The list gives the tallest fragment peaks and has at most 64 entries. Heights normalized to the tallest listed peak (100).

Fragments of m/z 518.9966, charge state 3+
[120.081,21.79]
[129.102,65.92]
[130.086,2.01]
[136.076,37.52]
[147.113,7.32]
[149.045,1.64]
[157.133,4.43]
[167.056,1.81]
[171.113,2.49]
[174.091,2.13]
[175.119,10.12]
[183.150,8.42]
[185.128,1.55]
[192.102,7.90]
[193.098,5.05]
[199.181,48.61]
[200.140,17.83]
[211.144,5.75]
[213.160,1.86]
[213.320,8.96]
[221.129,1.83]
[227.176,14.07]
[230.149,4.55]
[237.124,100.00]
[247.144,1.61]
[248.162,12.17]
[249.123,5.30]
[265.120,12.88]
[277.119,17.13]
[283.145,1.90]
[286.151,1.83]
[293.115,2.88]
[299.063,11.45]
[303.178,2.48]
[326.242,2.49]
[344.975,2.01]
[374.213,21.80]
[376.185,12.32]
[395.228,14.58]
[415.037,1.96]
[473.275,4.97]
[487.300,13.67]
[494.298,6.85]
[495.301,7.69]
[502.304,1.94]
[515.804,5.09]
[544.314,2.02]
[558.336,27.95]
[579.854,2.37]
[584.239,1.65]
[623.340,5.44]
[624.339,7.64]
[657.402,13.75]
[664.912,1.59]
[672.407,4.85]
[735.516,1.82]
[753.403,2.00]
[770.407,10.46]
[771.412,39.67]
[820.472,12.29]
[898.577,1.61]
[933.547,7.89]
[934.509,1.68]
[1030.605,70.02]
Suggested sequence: IIVAKPLYVALAQR
How sure: 0.99
Modifications: none | Chemical formula: C74H127N19O17 | Calculated mass: 1553.9657 Da | Precursor mass error: +1.4 ppm | Matched intensity: 40% | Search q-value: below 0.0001 | Residues whose order the peaks leave open: none
Fragment assignments: [(136.08, "imm(Y)"), (175.12, "y1"), (199.18, "a2"), (227.18, "b2"), (286.15, "y2-NH3"), (303.18, "y2"), (326.24, "b3"), (374.21, "y3"), (473.28, "internal-PLYV"), (487.30, "y4"), (502.30, "internal-KPLY"), (515.80, "y9^2"), (544.31, "internal-PLYVA"), (558.34, "y5"), (579.85, "y10^2"), (657.40, "y6"), (664.91, "y12^2"), (735.52, "b7"), (820.47, "y7"), (898.58, "b8"), (933.55, "y8"), (1030.61, "y9")]
Apparently also in the isolation window: TYFEVFTK (2+, m/z 517.76): y1 147.11, y2 248.16, b2 265.12, y3 395.23, y4 494.30, y5 623.34, y6 770.41

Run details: Sample: Dreissena polymorpha. The proteins underwent trypsin digestion. The instrument was Q Exactive.